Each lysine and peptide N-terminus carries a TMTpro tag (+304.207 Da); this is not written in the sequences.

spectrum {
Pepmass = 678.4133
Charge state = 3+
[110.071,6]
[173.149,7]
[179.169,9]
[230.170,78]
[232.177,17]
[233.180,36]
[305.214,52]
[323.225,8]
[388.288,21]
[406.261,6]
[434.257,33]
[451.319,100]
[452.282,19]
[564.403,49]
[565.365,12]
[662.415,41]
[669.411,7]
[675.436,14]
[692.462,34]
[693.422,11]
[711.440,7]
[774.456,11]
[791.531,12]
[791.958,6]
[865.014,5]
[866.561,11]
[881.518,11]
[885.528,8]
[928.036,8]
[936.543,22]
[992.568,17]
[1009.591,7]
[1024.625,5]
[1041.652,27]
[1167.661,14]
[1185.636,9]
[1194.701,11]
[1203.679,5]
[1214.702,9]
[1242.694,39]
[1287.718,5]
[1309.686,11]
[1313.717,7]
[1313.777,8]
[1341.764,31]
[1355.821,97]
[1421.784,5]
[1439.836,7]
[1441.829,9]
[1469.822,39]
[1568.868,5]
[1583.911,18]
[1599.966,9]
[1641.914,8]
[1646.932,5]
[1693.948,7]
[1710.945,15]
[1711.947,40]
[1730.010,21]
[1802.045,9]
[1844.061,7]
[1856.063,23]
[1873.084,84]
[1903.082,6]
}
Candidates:
- EKGTW[+31.9898]VQLK | 90%
Molecular formula: C74[13C]21H156N16[15N]6O25 | Calculated monoisotopic mass: 2032.2139 Da | Precursor error: +2.1 ppm | Cleavages seen: 7 of 8 | Taxon: Mus musculus
Peaks accounted for: whole tag (305.214), a1 (406.261), b1 (434.257), y1 (451.319), y2 (564.403), y3-NH3 (675.436), y3 (692.462), y4 (791.531), b8++ (791.958), b2 (866.561), y5-NH3 (992.568), y5 (1009.591), b4 (1024.625), y7 (1167.661), a5 (1214.702), b5 (1242.694), a6 (1313.777), b6 (1341.764), a7 (1441.829), b7 (1469.822), y8 (1599.966)

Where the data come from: Organism(s): Mus musculus. Tissue pulverised in liquid nitrogen; whole-tissue lysate in Laemmli buffer or low-soluble fraction after SDS/water washes; S-Trap trypsin digestion, TMT16plex labelling, high-pH RP fractionation; nano-LC C18 on Orbitrap Fusion Lumos, positive DDA. The sample: strain: C57BL/6J; genotype: wild type; mixed in run: ages 6, 15, 24 and 30 months. Digest: trypsin. Analysis was carried out on Orbitrap Fusion Lumos.